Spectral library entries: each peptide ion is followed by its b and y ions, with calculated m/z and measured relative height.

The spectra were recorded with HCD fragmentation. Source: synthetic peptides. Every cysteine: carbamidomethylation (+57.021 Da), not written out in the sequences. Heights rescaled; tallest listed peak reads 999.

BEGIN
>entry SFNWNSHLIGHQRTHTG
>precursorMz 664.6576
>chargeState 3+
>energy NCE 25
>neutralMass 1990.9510
235.108 323 (b2); 349.151 112 (b3); 447.220 153 (y8 2+); 550.270 100 (b9 2+); 647.310 283 (b11 2+)
672.350 217 (y12 2+); 699.353 93 (y6); 729.371 306 (y13 2+); 822.411 574 (y14 2+); 879.433 999 (y15 2+)
908.443 75 (b15 2+); 1006.518 91 (y9)
END

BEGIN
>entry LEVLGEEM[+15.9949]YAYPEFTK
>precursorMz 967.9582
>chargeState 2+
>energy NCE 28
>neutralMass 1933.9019
147.113 50 (y1); 243.134 602 (b2); 248.160 107 (y2); 342.202 617 (b3); 395.229 101 (y3)
455.286 61 (b4); 524.271 51 (y4); 621.324 999 (y5); 641.350 37 (b6); 784.388 327 (y6)
797.361 128 (y13 2+); 846.895 89 (y14 2+); 855.425 204 (y7); 917.428 56 (b8); 1018.488 180 (y8)
1151.529 56 (b10); 1165.523 131 (y9); 1294.566 169 (y10); 1314.592 47 (b11); 1423.609 74 (y11)
1480.630 498 (y12); 1593.714 137 (y13); 1692.783 56 (y14)
END

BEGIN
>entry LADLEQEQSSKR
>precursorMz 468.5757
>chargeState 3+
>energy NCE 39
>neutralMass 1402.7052
175.119 760 (y1); 185.128 414 (b2); 239.143 18 (y4 2+); 300.155 453 (b3); 303.172 50 (y5 2+)
303.214 151 (y2); 367.693 9 (y6 2+); 390.246 301 (y3); 431.723 67 (y7 2+); 477.278 805 (y4)
496.244 98 (y8 2+); 542.282 7 (b5); 552.786 101 (y9 2+); 605.337 852 (y5); 610.299 50 (y10 2+)
645.818 28 (y11 2+); 734.379 999 (y6); 862.438 949 (y7); 991.480 611 (y8); 1104.564 51 (y9)
END

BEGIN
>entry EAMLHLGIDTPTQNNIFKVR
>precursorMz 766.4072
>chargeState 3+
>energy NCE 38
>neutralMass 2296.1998
175.119 999 (y1); 201.087 605 (b2); 274.187 419 (y2); 332.127 366 (b3); 402.282 377 (y3)
445.212 77 (b4); 549.351 978 (y4); 582.270 584 (b5); 608.844 257 (y10 2+); 662.435 388 (y5)
695.354 488 (b6); 752.376 339 (b7); 776.478 503 (y6); 865.460 124 (b8); 890.521 997 (y7)
980.487 374 (b9); 1018.579 728 (y8); 1081.535 128 (b10); 1084.586 80 (y19 2+); 1119.627 473 (y9)
1216.680 435 (y10)
END

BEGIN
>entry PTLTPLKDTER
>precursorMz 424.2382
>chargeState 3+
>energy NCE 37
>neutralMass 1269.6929
175.119 570 (y1); 199.108 357 (b2); 304.162 92 (y2); 312.192 213 (b3); 324.669 83 (y5 2+)
381.211 94 (y6 2+); 405.209 902 (y3); 413.239 361 (b4); 429.738 548 (y7 2+); 480.261 163 (y8 2+)
510.292 80 (b5); 520.236 999 (y4); 587.327 30 (y10 2+); 648.331 916 (y5); 761.415 397 (y6)
858.468 792 (y7); 959.516 151 (y8)
END

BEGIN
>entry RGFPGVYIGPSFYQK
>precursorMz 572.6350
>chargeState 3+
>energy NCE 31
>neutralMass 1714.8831
147.113 48 (y1); 229.629 5 (b4 2+); 258.140 45 (b5 2+); 275.171 53 (y2); 307.674 36 (b6 2+)
361.198 26 (b3); 385.198 203 (y6 2+); 389.206 58 (b7 2+); 413.708 55 (y7 2+); 438.235 110 (y3)
445.748 9 (b8 2+); 458.251 4 (b4); 470.250 21 (y8 2+); 474.259 17 (b9 2+); 515.273 265 (b5)
566.301 10 (b11 2+); 585.303 82 (y4); 614.341 926 (b6); 629.827 9 (y11 2+); 672.335 114 (y5)
721.367 4 (b13 2+); 769.388 440 (y6); 777.404 999 (b7); 826.409 779 (y7); 890.488 78 (b8)
939.493 160 (y8); 947.510 72 (b9); 1102.557 46 (y9)
END

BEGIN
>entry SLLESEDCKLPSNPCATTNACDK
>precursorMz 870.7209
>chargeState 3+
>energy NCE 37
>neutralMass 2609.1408
147.113 124 (y1); 201.123 999 (b2); 262.140 122 (y2); 314.207 251 (b3); 422.170 309 (y3)
443.250 72 (b4); 493.208 268 (y4); 520.710 21 (y9 2+); 530.282 22 (b5); 569.237 214 (y10 2+)
607.250 195 (y5); 626.258 19 (y11 2+); 708.298 282 (y6); 718.301 25 (y13 2+); 774.352 46 (b7)
809.346 317 (y7); 880.383 356 (y8); 934.382 21 (b8); 1040.414 178 (y9); 1062.477 33 (b9)
1137.466 505 (y10); 1175.561 105 (b10); 1251.509 40 (y11); 1338.541 38 (y12); 1435.594 194 (y13)
1548.678 19 (y14)
END

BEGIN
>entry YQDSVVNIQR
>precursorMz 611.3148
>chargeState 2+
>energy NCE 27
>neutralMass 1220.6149
175.119 83 (y1); 292.129 451 (b2); 303.178 86 (y2); 407.156 169 (b3); 416.262 58 (y3)
494.188 54 (b4); 529.783 72 (y9 2+); 530.305 308 (y4); 593.257 78 (b5); 629.373 879 (y5)
692.325 17 (b6); 728.441 128 (y6); 815.473 264 (y7); 919.452 11 (b8); 930.500 999 (y8)
1058.559 49 (y9)
END

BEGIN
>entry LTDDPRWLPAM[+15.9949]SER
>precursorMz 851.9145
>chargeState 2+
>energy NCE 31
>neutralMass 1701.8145
175.119 36 (y1); 215.139 5 (b2); 304.162 4 (y2); 391.194 5 (y3); 445.193 5 (b4)
583.304 2 (b10 2+); 629.822 999 (y10 2+); 687.335 15 (y11 2+); 698.347 6 (b6); 706.319 27 (y6)
744.849 2 (y12 2+); 795.372 3 (y13 2+); 884.426 3 (b7); 997.510 18 (b8); 1005.482 13 (y8)
1165.600 3 (b10); 1312.635 2 (b11); 1528.710 5 (b13)
END

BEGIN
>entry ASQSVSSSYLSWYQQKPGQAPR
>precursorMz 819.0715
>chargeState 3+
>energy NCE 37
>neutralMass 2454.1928
159.076 61 (b2); 175.119 75 (y1); 272.172 151 (y2); 287.135 32 (b3); 343.209 109 (y3)
374.167 63 (b4); 471.267 23 (y4); 528.289 56 (y5); 586.812 35 (y10 2+); 625.342 999 (y6)
679.852 18 (y11 2+); 723.368 56 (y12 2+); 753.437 260 (y7); 779.910 23 (y13 2+); 881.495 230 (y8)
904.958 21 (y15 2+); 991.990 19 (y17 2+); 1009.554 279 (y9); 1172.617 332 (y10); 1358.696 187 (y11)
1445.728 239 (y12); 1558.812 89 (y13)
END

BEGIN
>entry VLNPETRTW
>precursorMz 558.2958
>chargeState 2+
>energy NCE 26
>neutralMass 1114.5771
205.097 47 (y1); 213.160 779 (b2); 306.145 28 (y2); 327.203 580 (b3); 346.672 4 (y5 2+)
395.198 539 (y6 2+); 405.727 1 (b7 2+); 424.255 6 (b4); 452.220 764 (y7 2+); 456.251 11 (b8 2+)
462.246 27 (y3); 508.762 45 (y8 2+); 553.298 5 (b5); 563.294 92 (y4); 654.346 3 (b6)
692.336 52 (y5); 789.389 999 (y6); 810.447 9 (b7); 903.432 480 (y7); 911.495 15 (b8)
1016.516 33 (y8)
END